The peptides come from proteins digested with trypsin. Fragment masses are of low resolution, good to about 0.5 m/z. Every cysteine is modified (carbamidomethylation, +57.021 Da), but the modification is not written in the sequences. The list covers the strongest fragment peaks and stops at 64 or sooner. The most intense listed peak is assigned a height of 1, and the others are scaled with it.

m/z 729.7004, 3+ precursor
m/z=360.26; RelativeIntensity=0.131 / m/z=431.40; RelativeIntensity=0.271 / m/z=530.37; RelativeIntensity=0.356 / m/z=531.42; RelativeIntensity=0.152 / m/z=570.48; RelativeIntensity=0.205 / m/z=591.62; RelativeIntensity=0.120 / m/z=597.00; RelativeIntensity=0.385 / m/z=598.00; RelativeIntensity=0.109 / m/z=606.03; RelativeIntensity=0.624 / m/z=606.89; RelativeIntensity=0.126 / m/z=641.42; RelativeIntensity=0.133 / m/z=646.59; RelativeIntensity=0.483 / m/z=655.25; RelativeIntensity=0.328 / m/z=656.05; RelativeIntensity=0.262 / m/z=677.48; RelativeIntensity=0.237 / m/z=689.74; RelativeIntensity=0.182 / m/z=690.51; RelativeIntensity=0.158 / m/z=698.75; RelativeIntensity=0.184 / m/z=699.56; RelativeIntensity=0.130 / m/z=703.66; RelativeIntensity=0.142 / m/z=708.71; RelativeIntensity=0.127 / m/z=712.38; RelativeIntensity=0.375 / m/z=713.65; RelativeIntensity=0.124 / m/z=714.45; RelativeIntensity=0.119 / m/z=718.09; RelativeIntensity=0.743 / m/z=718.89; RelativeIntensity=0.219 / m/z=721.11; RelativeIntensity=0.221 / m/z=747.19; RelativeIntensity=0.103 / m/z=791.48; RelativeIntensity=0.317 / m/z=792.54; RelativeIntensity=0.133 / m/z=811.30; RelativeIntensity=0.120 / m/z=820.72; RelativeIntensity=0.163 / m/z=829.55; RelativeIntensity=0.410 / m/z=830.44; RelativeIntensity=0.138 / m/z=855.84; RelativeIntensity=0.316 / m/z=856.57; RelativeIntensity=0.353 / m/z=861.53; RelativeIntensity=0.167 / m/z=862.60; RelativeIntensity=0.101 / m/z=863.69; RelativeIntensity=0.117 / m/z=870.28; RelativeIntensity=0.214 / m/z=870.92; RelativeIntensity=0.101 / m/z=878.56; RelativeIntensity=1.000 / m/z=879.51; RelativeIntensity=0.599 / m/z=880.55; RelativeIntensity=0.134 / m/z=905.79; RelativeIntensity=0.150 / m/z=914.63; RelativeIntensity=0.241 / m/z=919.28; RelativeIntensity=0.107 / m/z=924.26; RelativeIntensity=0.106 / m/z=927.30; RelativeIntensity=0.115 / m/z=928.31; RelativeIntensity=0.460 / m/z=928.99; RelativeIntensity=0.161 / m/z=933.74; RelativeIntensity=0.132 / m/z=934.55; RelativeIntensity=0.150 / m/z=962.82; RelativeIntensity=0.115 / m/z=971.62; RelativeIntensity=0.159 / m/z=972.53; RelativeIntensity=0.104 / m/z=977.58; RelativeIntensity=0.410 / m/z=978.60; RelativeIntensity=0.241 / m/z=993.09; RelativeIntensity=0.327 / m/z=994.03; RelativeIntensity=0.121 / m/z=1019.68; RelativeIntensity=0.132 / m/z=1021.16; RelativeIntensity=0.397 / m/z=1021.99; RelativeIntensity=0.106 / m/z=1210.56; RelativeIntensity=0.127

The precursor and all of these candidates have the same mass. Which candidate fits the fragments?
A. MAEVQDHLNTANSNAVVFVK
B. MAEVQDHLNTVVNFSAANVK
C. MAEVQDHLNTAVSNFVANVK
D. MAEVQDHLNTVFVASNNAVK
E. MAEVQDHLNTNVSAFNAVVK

C, i.e. MAEVQDHLNTAVSNFVANVK. Per candidate, the matched b and y ions number 14 for A, 11 for B, 20 for C, 10 for D and 13 for E.

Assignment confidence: very strong
Fragment ions:
m/z 360.26: y3
m/z 431.40: y4
m/z 530.37: y5
m/z 531.42: y5 M+1
m/z 570.48: b10++
m/z 597.00: b11-H2O++
m/z 606.03: b11++
m/z 646.59: b12-H2O++
m/z 655.25: b12++
m/z 677.48: y6
m/z 791.48: y7
m/z 792.54: y7 M+1
m/z 829.55: b15++
m/z 861.53: y8-NH3
m/z 862.60: y8-NH3 M+1
m/z 878.56: y8
m/z 879.51: y8 M+1
m/z 914.63: b17++
m/z 971.62: b18++
m/z 977.58: y9
m/z 978.60: y9 M+1
m/z 993.09: y18++
m/z 1021.16: b19++
m/z 1210.56: b11